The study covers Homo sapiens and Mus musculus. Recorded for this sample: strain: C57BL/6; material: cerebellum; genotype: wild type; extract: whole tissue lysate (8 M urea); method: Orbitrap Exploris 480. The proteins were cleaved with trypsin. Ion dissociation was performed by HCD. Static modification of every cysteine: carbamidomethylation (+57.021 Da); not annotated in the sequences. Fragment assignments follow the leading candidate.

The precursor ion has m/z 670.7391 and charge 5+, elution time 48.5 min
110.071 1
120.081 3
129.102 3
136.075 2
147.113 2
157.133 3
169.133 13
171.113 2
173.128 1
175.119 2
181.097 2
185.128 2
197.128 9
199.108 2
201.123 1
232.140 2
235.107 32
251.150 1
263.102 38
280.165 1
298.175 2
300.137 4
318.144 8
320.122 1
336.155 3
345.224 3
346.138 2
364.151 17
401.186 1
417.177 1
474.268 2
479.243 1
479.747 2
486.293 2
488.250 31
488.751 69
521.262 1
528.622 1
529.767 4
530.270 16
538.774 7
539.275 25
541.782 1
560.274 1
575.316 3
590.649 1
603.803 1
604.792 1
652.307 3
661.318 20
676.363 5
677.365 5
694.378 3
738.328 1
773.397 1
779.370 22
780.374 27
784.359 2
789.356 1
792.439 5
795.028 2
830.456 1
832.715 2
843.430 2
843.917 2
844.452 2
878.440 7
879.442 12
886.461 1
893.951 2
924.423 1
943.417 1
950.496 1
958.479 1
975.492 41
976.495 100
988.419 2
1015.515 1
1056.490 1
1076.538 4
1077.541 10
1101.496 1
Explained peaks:
- 110.07: imm H
- 136.08: imm Y
- 173.13: a2
- 175.12: y1
- 201.12: b2
- 530.27: y14+++
- 541.78: y10-NH3++
- 604.79: b11++
- 661.32: b12++
- 773.40: y6
- 843.43: y15++
- 844.45: y7
- 893.95: y16++
- 924.42: b8
- 950.50: y17++
Proposed peptides:
- TVQHQDSQVNALEITPDRSMIAAAGYQHIR	0.90
Modifications: none
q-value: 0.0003
Taxon: Mus musculus
Precursor neutral mass: 3348.659 Da
Residues whose order the peaks leave open: T1-V2, Q3-Q8, V9-A11, D17-A23, G25-I29